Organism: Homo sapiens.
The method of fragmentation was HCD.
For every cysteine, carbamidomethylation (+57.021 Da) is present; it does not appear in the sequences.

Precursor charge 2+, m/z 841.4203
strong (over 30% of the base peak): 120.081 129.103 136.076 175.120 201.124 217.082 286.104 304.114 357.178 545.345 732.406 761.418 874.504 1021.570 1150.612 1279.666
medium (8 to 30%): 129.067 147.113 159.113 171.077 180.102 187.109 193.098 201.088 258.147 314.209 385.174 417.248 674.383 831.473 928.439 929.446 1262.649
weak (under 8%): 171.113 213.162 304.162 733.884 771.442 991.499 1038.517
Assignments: 120.081 is immonium F | 159.113 is int(SV-CO) | 175.120 is y1 | 187.109 is int(SV) | 201.124 is int(LS) | 217.082 is b2 | 258.147 is int(EK) | 286.104 is b3-H2O | 304.114 is b3 | 304.162 is y2 | 385.174 is b4-H2O | 417.248 is y3 | 545.345 is y4 | 674.383 is y5 | 761.418 is y6 | 874.504 is y7 | 1021.570 is y8 | 1150.612 is y9 | 1279.666 is y10
Top hit: TDSVEEFLSEKLER [secure]
PTMs: none
Monoisotopic mass: 1680.8206 Da
Mass error: +3.2 ppm
Matched intensity: 66%
Protein: Selenoprotein F (SELENOF, O60613)
Protein's organism: Homo sapiens
Measured neutral mass: 1680.826 Da
Residues the ladder does not order: T1-D2